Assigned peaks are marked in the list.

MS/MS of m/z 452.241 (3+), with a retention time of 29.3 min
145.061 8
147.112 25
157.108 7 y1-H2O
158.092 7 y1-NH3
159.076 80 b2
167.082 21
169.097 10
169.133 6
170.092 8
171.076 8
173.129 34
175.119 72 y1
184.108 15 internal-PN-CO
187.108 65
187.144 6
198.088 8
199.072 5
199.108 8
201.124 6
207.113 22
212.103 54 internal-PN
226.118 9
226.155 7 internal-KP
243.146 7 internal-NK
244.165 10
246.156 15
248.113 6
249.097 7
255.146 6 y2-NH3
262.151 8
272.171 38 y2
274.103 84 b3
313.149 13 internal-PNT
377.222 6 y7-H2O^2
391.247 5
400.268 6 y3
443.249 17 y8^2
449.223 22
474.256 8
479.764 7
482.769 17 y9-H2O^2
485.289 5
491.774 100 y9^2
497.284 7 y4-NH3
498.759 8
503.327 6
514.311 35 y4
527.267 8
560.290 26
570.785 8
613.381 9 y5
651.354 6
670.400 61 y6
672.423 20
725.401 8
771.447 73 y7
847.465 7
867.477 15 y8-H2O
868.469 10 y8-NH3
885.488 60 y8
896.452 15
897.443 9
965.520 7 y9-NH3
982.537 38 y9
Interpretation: SADVPNTGVNKPR, secure, 99%
PTMs: none | Elemental formula: C56H95N19O20 | Cleavages seen: 11 of 12 | From protein: Plakophilin 4 (PKP4, A0A3Q2KTS1) | Neutral mass: 1353.701 Da | Stretches of unproven order: S1-A2

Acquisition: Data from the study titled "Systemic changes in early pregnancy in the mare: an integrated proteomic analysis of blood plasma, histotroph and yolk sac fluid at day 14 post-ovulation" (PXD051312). The sample was taken from Equus caballus. Digestion of the proteins employed trypsin. These are HCD spectra.